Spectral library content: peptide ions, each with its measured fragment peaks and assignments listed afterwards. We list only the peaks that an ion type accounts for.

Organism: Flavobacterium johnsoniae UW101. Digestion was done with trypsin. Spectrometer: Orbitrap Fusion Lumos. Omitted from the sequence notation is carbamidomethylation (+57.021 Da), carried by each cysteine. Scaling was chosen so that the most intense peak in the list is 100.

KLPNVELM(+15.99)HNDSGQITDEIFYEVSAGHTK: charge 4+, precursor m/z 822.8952
248.159[17] = y_2+
311.170[31] = internal-PNV
392.180[22] = internal-YEV
442.239[19] = y_4+
513.275[21] = y_5+
600.308[50] = y_6+
699.375[100] = y_7+
739.850[24] = y_13-NH3++
790.379[53] = b_14++
810.408[38] = y_8-H2O+
828.416[73] = y_8+
846.923[17] = b_15++
888.942[27] = b_16-NH3++
954.956[17] = b_17++
955.451[27] = b_17++ M+1
973.463[17] = y_9-H2O+
991.480[71] = y_9+
1016.473[23] = y_27+++
1019.477[41] = b_18++
1138.545[58] = y_10+
1251.628[18] = y_11+
Estimated probability: 99%

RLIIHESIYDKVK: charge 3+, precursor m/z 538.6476
136.075[24] = Y immonium
147.112[60] = y_1+
173.127[11] = internal-SI-CO
201.122[9] = internal-SI
244.128[11] = internal-DK
246.180[22] = y_2+
251.149[11] = internal-IH
317.212[66] = b_5++
374.275[18] = y_3+
381.733[49] = b_6++
383.276[12] = b_3+
407.189[9] = internal-YDK
416.244[28] = b_7-H2O++
425.249[41] = b_7++
468.363[30] = a_4+
472.785[15] = b_8-H2O++
481.790[9] = b_8++
489.299[10] = y_4+
496.358[100] = b_4+
506.259[13] = internal-YDKV
532.645[23] = p-H2O+++
620.834[16] = b_10++
633.415[27] = b_5+
652.367[21] = y_5+
725.410[7] = b_12-H2O++
725.916[9] = b_12-H2O++ M+1
734.418[9] = b_12++
734.917[12] = b_12++ M+1
762.455[9] = b_6+
765.448[18] = y_6+
852.477[27] = y_7+
962.572[10] = b_8+
981.521[17] = y_8+
1125.637[9] = b_9+
Estimated probability: 99%

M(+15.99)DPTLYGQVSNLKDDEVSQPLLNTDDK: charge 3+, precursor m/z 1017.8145
171.112[16] = internal-PT-CO
181.096[20] = internal-PT-H2O
183.148[12] = internal-PL-CO
186.086[7] = internal-GQ
199.070[19] = b_2-CH4SO+
199.107[14] = internal-PT
211.143[10] = internal-PL
216.097[9] = internal-SQ
262.138[22] = y_2+
263.068[43] = b_2+
294.180[22] = internal-PTL-H2O
296.122[17] = b_3-CH4SO+
312.191[11] = internal-PTL
349.148[11] = internal-YGQ
377.164[14] = y_3+
426.232[12] = internal-SQPL
438.269[9] = internal-PLLN
443.157[29] = b_4-H2O+
448.219[6] = internal-YGQV
461.168[13] = b_4+
478.212[28] = y_4+
513.264[8] = y_9-H2O++
539.315[8] = internal-PLLNT
556.239[11] = b_5-H2O+
574.247[12] = b_5+
575.230[12] = y_5-NH3+
592.254[53] = y_5+
654.344[15] = internal-PLLNTD
673.311[8] = b_6-CH4SO+
705.337[37] = y_6+
737.313[16] = b_6+
897.461[12] = y_8-H2O+
898.458[13] = y_8-H2O+ M+1
915.471[100] = y_8+
1026.506[20] = y_9-NH3+
1130.559[32] = y_10+
1473.692[8] = y_13+
1588.712[10] = y_14+
Estimated probability: 99%

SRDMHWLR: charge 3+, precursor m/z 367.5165
110.070[100] = H immonium
159.091[39] = W immonium
175.118[53] = y_1+
227.113[9] = b_2-NH3+
229.131[6] = y_3-NH3++
244.139[8] = b_2+
271.176[9] = y_2-NH3+
288.202[37] = y_2+
306.173[10] = y_4++
359.166[91] = b_3+
457.254[7] = y_3-NH3+
462.211[22] = a_4+
474.280[69] = y_3+
490.206[30] = b_4+
599.267[9] = a_5+
611.338[11] = y_4+
627.263[12] = b_5+
Estimated probability: 99%

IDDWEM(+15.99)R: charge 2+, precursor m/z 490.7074
158.092[2] = y_1-NH3+
159.091[7] = W immonium
175.118[10] = y_1+
201.122[25] = a_2+
229.117[21] = b_2+
258.155[15] = y_2-CH4SO+
305.126[2] = y_2-NH3+
310.627[1] = y_4-NH3++
322.153[11] = y_2+
344.144[7] = b_3+
387.197[15] = y_3-CH4SO+
417.138[2] = internal-DDW
431.154[2] = internal-DWE
433.185[1] = y_3-H2O+
434.169[1] = y_6++
451.195[15] = y_3+
546.180[1] = internal-DDWE
573.275[45] = y_4-CH4SO+
619.262[1] = y_4-H2O+
637.273[23] = y_4+
688.301[71] = y_5-CH4SO+
734.289[2] = y_5-H2O+
735.278[1] = y_5-NH3+
752.299[32] = y_5+
803.327[100] = y_6-CH4SO+
849.314[6] = y_6-H2O+
867.325[47] = y_6+
Estimated probability: 99%

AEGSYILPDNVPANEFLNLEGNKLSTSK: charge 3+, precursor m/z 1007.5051
173.091[6] = a_2+
201.086[14] = b_2+
213.086[13] = internal-PD
230.076[6] = internal-DN
234.144[7] = y_2+
244.092[4] = internal-NE
249.160[9] = internal-YI-CO
258.107[15] = b_3+
277.153[6] = internal-YI
283.139[9] = internal-PAN
290.113[13] = internal-GSY-H2O
308.122[6] = internal-GSY
326.171[5] = internal-LPD
327.129[100] = b_4-H2O+
335.190[7] = y_3+
345.137[6] = b_4+
373.148[5] = internal-NEF-H2O
375.204[4] = internal-FLN
391.160[10] = internal-NEF
412.181[17] = internal-PANE
421.208[6] = internal-GSYI
422.222[20] = y_4+
426.197[32] = internal-PDNV
440.212[12] = internal-LPDN
462.198[11] = internal-ANEF
480.204[7] = a_5+
490.191[12] = b_5-H2O+
504.242[4] = internal-NEFL
508.201[8] = b_5+
535.307[9] = y_5+
559.250[12] = internal-PANEF
593.290[9] = a_6+
603.277[10] = b_6-H2O+
621.286[9] = b_6+
716.359[4] = b_7-H2O+
834.464[27] = y_8+
931.483[11] = y_17++
931.982[18] = y_17++ M+1
945.495[4] = y_9-H2O+
963.504[20] = y_9+
1076.591[15] = y_10+
1135.558[6] = y_21-NH3++
1144.074[11] = y_21++
1173.610[8] = y_11-NH3+
1190.631[21] = y_11+
1303.713[13] = y_12+
1450.786[15] = y_13+
1844.928[11] = y_17-NH3+
1861.950[40] = y_17+
1927.902[4] = b_18-NH3+
Estimated probability: 99%